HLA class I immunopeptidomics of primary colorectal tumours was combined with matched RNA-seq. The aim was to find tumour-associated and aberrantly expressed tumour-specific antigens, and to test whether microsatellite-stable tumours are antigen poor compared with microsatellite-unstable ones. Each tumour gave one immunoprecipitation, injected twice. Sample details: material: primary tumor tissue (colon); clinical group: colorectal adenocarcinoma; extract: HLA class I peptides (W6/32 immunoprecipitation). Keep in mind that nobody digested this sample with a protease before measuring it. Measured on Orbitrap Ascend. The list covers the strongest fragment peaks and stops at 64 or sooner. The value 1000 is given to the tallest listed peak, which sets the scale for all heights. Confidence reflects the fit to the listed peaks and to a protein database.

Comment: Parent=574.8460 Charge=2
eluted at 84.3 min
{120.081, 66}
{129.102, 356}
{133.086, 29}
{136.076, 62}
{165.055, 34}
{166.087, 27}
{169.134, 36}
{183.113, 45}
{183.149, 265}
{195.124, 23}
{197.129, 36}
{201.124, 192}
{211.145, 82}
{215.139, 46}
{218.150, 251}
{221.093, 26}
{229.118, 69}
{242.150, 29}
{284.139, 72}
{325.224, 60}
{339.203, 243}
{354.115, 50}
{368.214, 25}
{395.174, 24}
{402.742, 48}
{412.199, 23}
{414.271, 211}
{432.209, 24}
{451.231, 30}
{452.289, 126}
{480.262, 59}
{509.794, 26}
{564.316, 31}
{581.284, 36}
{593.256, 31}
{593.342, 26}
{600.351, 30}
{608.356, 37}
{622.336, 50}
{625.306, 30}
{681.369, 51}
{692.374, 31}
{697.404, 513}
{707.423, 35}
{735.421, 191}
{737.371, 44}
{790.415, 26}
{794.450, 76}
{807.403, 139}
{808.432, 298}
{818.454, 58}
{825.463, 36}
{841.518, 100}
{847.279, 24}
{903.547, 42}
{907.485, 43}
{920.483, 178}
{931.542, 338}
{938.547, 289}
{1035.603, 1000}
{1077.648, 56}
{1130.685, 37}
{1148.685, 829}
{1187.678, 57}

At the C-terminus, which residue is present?
It is alanine (A).

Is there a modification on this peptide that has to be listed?
Modifications to report: none.

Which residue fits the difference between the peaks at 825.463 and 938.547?
A difference of 113.084 is observed; it matches leucine or isoleucine (L/I), residue mass 113.084.

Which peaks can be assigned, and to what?
218.150 = y2 | 414.271 = y4 | 600.351 = y5 | 697.404 = y6 | 825.463 = y7 | 938.547 = y8 | 1035.603 = y9 | 211.145 = b2 | 452.289 = b4 | 735.421 = b6 | 931.542 = b8 | 201.124 = y2-NH3 | 808.432 = y7-NH3 | 509.794 = y9-NH3²⁺ | 183.149 = a2 | 707.423 = a6 | 903.547 = a8 | 1148.685 = p | 169.134 = int PV-CO | 197.129 = int PV | 242.150 = int IQ | 284.139 = int PW | 325.224 = int PVK | 339.203 = int PIQ | 412.199 = int QPW | 480.262 = int PWPV | 608.356 = int PWPVK | 622.336 = int PIQPW

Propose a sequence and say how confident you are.
IPIQPWPVKA - very high

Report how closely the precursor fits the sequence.
The error is +1.8 ppm, given a calculated m/z of 574.8450.

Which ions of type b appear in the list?
b2, b4, b6 and b8.